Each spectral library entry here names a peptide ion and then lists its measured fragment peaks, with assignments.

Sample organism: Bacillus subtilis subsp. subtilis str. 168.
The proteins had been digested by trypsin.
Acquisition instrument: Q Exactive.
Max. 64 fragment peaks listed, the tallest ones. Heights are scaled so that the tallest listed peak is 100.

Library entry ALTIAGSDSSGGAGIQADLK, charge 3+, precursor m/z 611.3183
101.071	15	imm Q
102.055	8	?
104.053	6	?
110.072	10	?
120.081	17	?
129.066	14	AG internal
129.102	28	y1-H2O
130.087	16	y1-NH3
136.076	22	?
143.118	28	GI-CO internal
147.113	33	y1
148.061	7	?
157.134	100	a2
169.133	7	?
171.113	12	GI internal
175.119	14	?
185.129	64	b2
185.165	40	?
187.144	42	LT-CO internal
197.128	13	LT-H2O internal
199.180	13	?
201.123	7	?
203.066	7	SD internal
213.160	10	?
215.139	30	LT internal
218.151	6	?
241.154	6	?
242.077	7	?
242.151	7	IQ internal
244.165	8	?
249.107	27	?
260.198	35	y2
268.165	34	b3-H2O
272.088	6	?
272.162	6	?
286.177	36	b3
299.172	7	GIQ internal
315.130	10	QAD internal
331.126	7	AGSD internal
339.201	11	?
353.255	7	?
356.070	8	?
357.212	7	y3-H2O
375.223	11	y3
381.248	14	b4-H2O
385.137	8	?
399.263	6	b4
446.261	21	y4
452.286	7	b5-H2O
556.313	7	y5-H2O
557.292	17	y5-NH3
572.300	13	?
574.321	43	y5
687.404	8	y6
744.424	58	y7
752.390	7	?
815.459	7	y8
872.481	13	y9
907.405	6	?
929.500	29	y10
1016.525	10	y11
1036.451	7	?
1103.531	8	?
1617.799	34	?
How sure: very strong

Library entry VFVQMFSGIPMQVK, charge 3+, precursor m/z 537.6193
101.072	5	imm Q
103.055	3	?
104.054	5	imm M
117.103	1	?
120.081	71	imm F
129.102	6	y1-H2O
130.065	3	?
130.087	4	y1-NH3
143.118	5	?
145.062	1	SG internal
147.113	9	y1
153.102	4	?
159.092	2	?
176.969	1	?
177.103	2	?
182.128	2	?
183.112	3	?
200.140	3	VQ-CO internal
201.105	7	PM-CO internal
210.125	1	?
217.098	1	?
219.149	15	a2
228.134	12	VQ internal
229.100	9	PM internal
232.111	2	QM-CO internal
242.095	1	?
246.182	4	y2
247.144	16	b2
258.145	1	SGI internal
260.106	8	QM internal
299.060	4	?
346.213	3	b3
356.227	7	y3-H2O
357.161	42	PMQ internal
357.212	11	y3-NH3
373.189	4	?
374.239	7	y3
375.202	6	FVQ internal
377.217	1	?
378.181	2	?
403.193	1	?
411.206	1	?
428.229	3	?
432.222	1	?
456.228	11	PMQV internal
472.254	3	?
474.270	5	b4
478.252	2	?
505.283	9	y4
506.240	3	FVQM internal
529.320	2	?
531.288	1	?
534.213	1	?
600.318	1	?
602.334	100	y5
605.312	6	b5
731.362	1	?
732.365	1	?
772.438	1	y7
797.368	1	?
859.466	4	y8
How sure: very strong

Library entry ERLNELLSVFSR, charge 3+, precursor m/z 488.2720
101.060	17	?
101.072	10	?
112.352	5	?
120.081	16	imm F
133.086	5	?
137.750	5	?
159.113	19	?
175.119	17	y1
197.128	9	?
198.222	5	?
245.126	8	y2-NH3
246.156	6	?
285.134	7	?
304.834	9	?
317.059	5	?
354.188	6	?
359.163	5	?
361.595	6	?
389.013	6	?
389.717	5	?
409.221	32	y3
473.684	5	?
492.292	5	?
493.292	9	?
508.288	8	y4
513.271	5	b4
595.323	62	y5
642.322	100	b5
708.400	30	y6
755.403	29	b6
How sure: very strong